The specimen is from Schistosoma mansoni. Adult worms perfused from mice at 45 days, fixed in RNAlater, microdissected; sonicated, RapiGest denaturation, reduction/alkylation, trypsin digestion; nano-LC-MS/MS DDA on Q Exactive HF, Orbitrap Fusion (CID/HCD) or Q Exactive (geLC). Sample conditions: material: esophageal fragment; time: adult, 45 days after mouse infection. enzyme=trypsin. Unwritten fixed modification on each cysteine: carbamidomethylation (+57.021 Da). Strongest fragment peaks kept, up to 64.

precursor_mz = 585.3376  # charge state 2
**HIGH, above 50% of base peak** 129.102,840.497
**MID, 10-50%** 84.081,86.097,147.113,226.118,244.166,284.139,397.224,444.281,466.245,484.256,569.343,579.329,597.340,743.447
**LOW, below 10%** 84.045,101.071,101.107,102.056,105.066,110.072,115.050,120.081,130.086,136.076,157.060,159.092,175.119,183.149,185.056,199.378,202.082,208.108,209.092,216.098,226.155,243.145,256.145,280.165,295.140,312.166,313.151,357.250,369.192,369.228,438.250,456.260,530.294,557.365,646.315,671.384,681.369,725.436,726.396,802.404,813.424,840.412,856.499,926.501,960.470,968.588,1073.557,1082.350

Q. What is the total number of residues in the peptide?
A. A total of 10 residues.

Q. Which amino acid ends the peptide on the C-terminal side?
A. Residue: lysine (K).

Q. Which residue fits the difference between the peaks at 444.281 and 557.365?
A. A gap of 113.084 fits leucine or isoleucine (L/I), residue mass 113.084.

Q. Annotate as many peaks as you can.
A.
  147.11 y1 +K
  244.17 y2 +P
  357.25 y3 +L
  444.28 y4 +S
  557.37 y5 +I
  743.45 y6 +W
  840.50 y7 +P
  968.59 y8 +K
  202.08 b2 +SN
  726.40 b6
  813.42 b7 +S
  926.50 b8 +L
  129.10 y1-H2O
  130.09 y1-NH3
  226.16 y2-H2O
  725.44 y6-H2O
  185.06 b2-NH3
  312.17 b3-H2O
  313.15 b3-NH3
  397.22 internal PWI
  484.26 internal PWIS
  597.34 internal PWISL
  84.08 Imm-K-NH3
  86.10 Imm-L/I
  101.11 Imm-K
  159.09 Imm-W

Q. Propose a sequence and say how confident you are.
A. SNKPWISLPK - 99%